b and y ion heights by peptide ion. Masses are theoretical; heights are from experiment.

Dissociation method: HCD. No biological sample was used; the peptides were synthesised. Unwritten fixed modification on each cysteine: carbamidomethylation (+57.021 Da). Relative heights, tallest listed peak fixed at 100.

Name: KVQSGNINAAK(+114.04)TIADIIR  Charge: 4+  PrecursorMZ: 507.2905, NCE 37
Ion at 175.1190, int. 27 [y1]
Ion at 228.1707, int. 3 [b2]
Ion at 288.2030, int. 25 [y2]
Ion at 307.6665, int. 3 [b6(2+)]
Ion at 356.2292, int. 10 [b3]
Ion at 401.2871, int. 51 [y3]
Ion at 421.2299, int. 2 [b8(2+)]
Ion at 443.2613, int. 3 [b4]
Ion at 456.7485, int. 4 [b9(2+)]
Ion at 500.2827, int. 7 [b5]
Ion at 504.2827, int. 2 [b14(3+)]
Ion at 516.3140, int. 61 [y4]
Ion at 522.3140, int. 8 [y8(2+)]
Ion at 557.8326, int. 2 [y9(2+)]
Ion at 587.3511, int. 100 [y5]
Ion at 593.3511, int. 2 [y10(2+)]
Ion at 614.3256, int. 51 [b6]
Ion at 700.4352, int. 38 [y6]
Ion at 727.4097, int. 17 [b7]
Ion at 801.4828, int. 72 [y7]
Ion at 841.4526, int. 7 [b8]
Ion at 912.4897, int. 3 [b9]
Ion at 983.5269, int. 12 [b10]
Ion at 1043.6207, int. 9 [y8]
Ion at 1114.6578, int. 6 [y9]

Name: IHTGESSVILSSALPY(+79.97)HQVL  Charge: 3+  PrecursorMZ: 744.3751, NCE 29
Ion at 251.1503, int. 6 [b2]
Ion at 406.2009, int. 3 [b8(2+)]
Ion at 418.6888, int. 13 [y6(2+)]
Ion at 462.7429, int. 25 [b9(2+)]
Ion at 475.2308, int. 16 [y7(2+)]
Ion at 496.2878, int. 3 [y4]
Ion at 519.2849, int. 26 [b10(2+)]
Ion at 811.3945, int. 42 [b8]
Ion at 836.3702, int. 100 [y6]
Ion at 924.4785, int. 48 [b9]
Ion at 949.4543, int. 35 [y7]
Ion at 1020.4914, int. 11 [y8]
Ion at 1037.5626, int. 16 [b10]
Ion at 1107.5234, int. 11 [y9]
Ion at 1124.5946, int. 3 [b11]
Ion at 1194.5554, int. 20 [y10]
Ion at 1282.6637, int. 6 [b13]
Ion at 1307.6395, int. 4 [y11]

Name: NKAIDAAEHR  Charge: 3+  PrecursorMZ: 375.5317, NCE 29
Ion at 156.5926, int. 13 [y2(2+)]
Ion at 175.1190, int. 62 [y1]
Ion at 221.1139, int. 6 [y3(2+)]
Ion at 243.1452, int. 14 [b2]
Ion at 256.6324, int. 23 [y4(2+)]
Ion at 271.6503, int. 3 [b5(2+)]
Ion at 292.1510, int. 26 [y5(2+)]
Ion at 312.1779, int. 100 [y2]
Ion at 314.1823, int. 17 [b3]
Ion at 349.6645, int. 12 [y6(2+)]
Ion at 406.2065, int. 9 [y7(2+)]
Ion at 427.2664, int. 9 [b4]
Ion at 441.2205, int. 78 [y3]
Ion at 441.7250, int. 10 [y8(2+)]
Ion at 505.7725, int. 8 [y9(2+)]
Ion at 512.2576, int. 65 [y4]
Ion at 542.2933, int. 22 [b5]
Ion at 583.2947, int. 46 [y5]
Ion at 613.3304, int. 15 [b6]
Ion at 684.3675, int. 2 [b7]
Ion at 698.3217, int. 90 [y6]
Ion at 811.4057, int. 16 [y7]
Ion at 882.4428, int. 5 [y8]

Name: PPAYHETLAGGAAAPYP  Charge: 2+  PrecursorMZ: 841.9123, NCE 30
Ion at 266.1499, int. 2 [b3]
Ion at 429.2133, int. 4 [b4]
Ion at 447.2238, int. 29 [y4]
Ion at 455.2269, int. 5 [b8(2+)]
Ion at 490.7455, int. 8 [b9(2+)]
Ion at 518.2609, int. 7 [y5]
Ion at 519.2562, int. 6 [b10(2+)]
Ion at 547.7669, int. 48 [b11(2+)]
Ion at 566.2722, int. 7 [b5]
Ion at 583.2855, int. 70 [b12(2+)]
Ion at 618.8040, int. 36 [b13(2+)]
Ion at 695.3148, int. 10 [b6]
Ion at 796.3624, int. 8 [b7]
Ion at 909.4465, int. 12 [b8]
Ion at 980.4836, int. 17 [b9]
Ion at 1037.5051, int. 7 [b10]
Ion at 1094.5265, int. 11 [b11]
Ion at 1165.5636, int. 34 [b12]
Ion at 1236.6007, int. 100 [b13]

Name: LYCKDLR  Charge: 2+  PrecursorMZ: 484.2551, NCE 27
Ion at 175.1190, int. 5 [y1]
Ion at 277.1547, int. 16 [b2]
Ion at 288.2030, int. 100 [y2]
Ion at 346.1814, int. 39 [y5(2+)]
Ion at 403.2299, int. 11 [y3]
Ion at 427.7131, int. 57 [y6(2+)]
Ion at 437.1853, int. 9 [b3]
Ion at 531.3250, int. 22 [y4]
Ion at 565.2803, int. 3 [b4]
Ion at 680.3073, int. 48 [b5]
Ion at 691.3556, int. 93 [y5]
Ion at 793.3913, int. 1 [b6]
Ion at 854.4189, int. 19 [y6]

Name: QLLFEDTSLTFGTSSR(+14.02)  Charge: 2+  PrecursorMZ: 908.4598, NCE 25
Ion at 189.1346, int. 5 [y1]
Ion at 242.1499, int. 73 [b2]
Ion at 276.1666, int. 4 [y2]
Ion at 355.2340, int. 81 [b3]
Ion at 363.1987, int. 15 [y3]
Ion at 464.2463, int. 10 [y4]
Ion at 502.3024, int. 16 [b4]
Ion at 521.2678, int. 58 [y5]
Ion at 631.3450, int. 10 [b5]
Ion at 657.8123, int. 1 [y12(2+)]
Ion at 668.3362, int. 57 [y6]
Ion at 731.3464, int. 9 [y13(2+)]
Ion at 746.3719, int. 8 [b6]
Ion at 769.3839, int. 100 [y7]
Ion at 787.8885, int. 13 [y14(2+)]
Ion at 844.4305, int. 1 [y15(2+)]
Ion at 847.4196, int. 9 [b7]
Ion at 882.4680, int. 49 [y8]
Ion at 934.4517, int. 7 [b8]
Ion at 969.5000, int. 68 [y9]
Ion at 1047.5356, int. 5 [b9]
Ion at 1070.5476, int. 54 [y10]
Ion at 1148.5834, int. 4 [b10]
Ion at 1185.5746, int. 86 [y11]
Ion at 1295.6519, int. 1 [b11]
Ion at 1314.6172, int. 95 [y12]
Ion at 1461.6857, int. 98 [y13]
Ion at 1574.7697, int. 47 [y14]

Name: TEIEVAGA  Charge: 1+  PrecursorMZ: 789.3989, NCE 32
Ion at 147.0764, int. 8 [y2]
Ion at 218.1135, int. 11 [y3]
Ion at 231.0975, int. 100 [b2]
Ion at 317.1819, int. 8 [y4]
Ion at 344.1816, int. 47 [b3]
Ion at 473.2242, int. 64 [b4]
Ion at 572.2926, int. 15 [b5]

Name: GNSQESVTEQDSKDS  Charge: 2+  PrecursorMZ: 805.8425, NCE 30
Ion at 172.0717, int. 26 [b2]
Ion at 259.1037, int. 30 [b3]
Ion at 349.1718, int. 14 [y3]
Ion at 436.2038, int. 34 [y4]
Ion at 516.2049, int. 13 [b5]
Ion at 551.2308, int. 34 [y5]
Ion at 679.2893, int. 35 [y6]
Ion at 702.3053, int. 9 [b7]
Ion at 808.3319, int. 43 [y7]
Ion at 909.3796, int. 100 [y8]
Ion at 1008.4480, int. 30 [y9]
Ion at 1095.4800, int. 77 [y10]
Ion at 1224.5226, int. 53 [y11]
Ion at 1439.6133, int. 10 [y13]

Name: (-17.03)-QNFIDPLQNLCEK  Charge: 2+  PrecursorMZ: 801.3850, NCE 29
Ion at 147.1128, int. 4 [y1]
Ion at 226.0822, int. 2 [b2]
Ion at 276.1554, int. 3 [y2]
Ion at 373.1506, int. 50 [b3]
Ion at 436.1860, int. 15 [y3]
Ion at 486.2347, int. 18 [b4]
Ion at 501.2579, int. 28 [y8(2+)]
Ion at 549.2701, int. 6 [y4]
Ion at 558.7713, int. 5 [y9(2+)]
Ion at 601.2617, int. 8 [b5]
Ion at 663.3130, int. 20 [y5]
Ion at 698.3144, int. 4 [b6]
Ion at 791.3716, int. 18 [y6]
Ion at 811.3985, int. 1 [b7]
Ion at 904.4557, int. 5 [y7]
Ion at 1001.5084, int. 100 [y8]
Ion at 1116.5354, int. 55 [y9]
Ion at 1166.5841, int. 2 [b10]
Ion at 1229.6195, int. 4 [y10]

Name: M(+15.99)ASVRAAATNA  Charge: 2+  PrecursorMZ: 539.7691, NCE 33
Ion at 204.0979, int. 59 [y2]
Ion at 219.0798, int. 59 [b2]
Ion at 281.1443, int. 6 [b5(2+)]
Ion at 305.1456, int. 15 [y3]
Ion at 306.1118, int. 8 [b3]
Ion at 316.6629, int. 24 [b6(2+)]
Ion at 352.1814, int. 45 [b7(2+)]
Ion at 376.1827, int. 6 [y4]
Ion at 387.7000, int. 34 [b8(2+)]
Ion at 438.2238, int. 18 [b9(2+)]
Ion at 495.2453, int. 35 [b10(2+)]
Ion at 561.2814, int. 18 [b5]
Ion at 632.3185, int. 52 [b6]
Ion at 674.3580, int. 12 [y7]
Ion at 703.3556, int. 100 [b7]
Ion at 773.4265, int. 19 [y8]
Ion at 774.3927, int. 71 [b8]
Ion at 860.4584, int. 49 [y9]
Ion at 875.4404, int. 68 [b9]
Ion at 931.4955, int. 10 [y10]
Ion at 989.4833, int. 8 [b10]

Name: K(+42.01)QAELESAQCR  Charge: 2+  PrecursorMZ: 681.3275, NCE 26
Ion at 175.1190, int. 3 [y1]
Ion at 299.1714, int. 59 [b2]
Ion at 335.1496, int. 7 [y2]
Ion at 370.2085, int. 21 [b3]
Ion at 463.2082, int. 9 [y3]
Ion at 499.2511, int. 15 [b4]
Ion at 534.2453, int. 9 [y4]
Ion at 596.2748, int. 2 [y10(2+)]
Ion at 612.3351, int. 8 [b5]
Ion at 621.2773, int. 30 [y5]
Ion at 741.3777, int. 6 [b6]
Ion at 750.3199, int. 35 [y6]
Ion at 828.4098, int. 2 [b7]
Ion at 863.4040, int. 36 [y7]
Ion at 899.4469, int. 2 [b8]
Ion at 992.4466, int. 33 [y8]
Ion at 1027.5055, int. 3 [b9]
Ion at 1063.4836, int. 100 [y9]
Ion at 1191.5422, int. 10 [y10]

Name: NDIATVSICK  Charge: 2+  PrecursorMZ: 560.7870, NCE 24
Ion at 147.1128, int. 3 [y1]
Ion at 230.0771, int. 55 [b2]
Ion at 307.1435, int. 10 [y2]
Ion at 343.1612, int. 54 [b3]
Ion at 414.1983, int. 10 [b4]
Ion at 420.2275, int. 4 [y3]
Ion at 446.2520, int. 3 [y8(2+)]
Ion at 507.2596, int. 20 [y4]
Ion at 515.2460, int. 3 [b5]
Ion at 606.3279, int. 15 [y5]
Ion at 614.3144, int. 1 [b6]
Ion at 707.3756, int. 41 [y6]
Ion at 778.4128, int. 100 [y7]
Ion at 891.4968, int. 30 [y8]
Ion at 1006.5237, int. 3 [y9]

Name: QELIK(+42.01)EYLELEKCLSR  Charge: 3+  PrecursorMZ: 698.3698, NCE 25
Ion at 258.1085, int. 11 [b2]
Ion at 332.1840, int. 2 [y5(2+)]
Ion at 371.1925, int. 6 [b3]
Ion at 453.2473, int. 4 [y7(2+)]
Ion at 484.2766, int. 4 [b4]
Ion at 517.7686, int. 5 [y8(2+)]
Ion at 535.2657, int. 4 [y4]
Ion at 574.3106, int. 7 [y9(2+)]
Ion at 655.8423, int. 19 [y10(2+)]
Ion at 663.3607, int. 4 [y5]
Ion at 720.3636, int. 52 [y11(2+)]
Ion at 792.4033, int. 4 [y6]
Ion at 805.4163, int. 100 [y12(2+)]
Ion at 861.9584, int. 33 [y13(2+)]
Ion at 905.4873, int. 5 [y7]
Ion at 918.5004, int. 30 [y14(2+)]
Ion at 983.0217, int. 5 [y15(2+)]
Ion at 1034.5299, int. 4 [y8]
Ion at 1147.6140, int. 2 [y9]
Ion at 1310.6772, int. 1 [y10]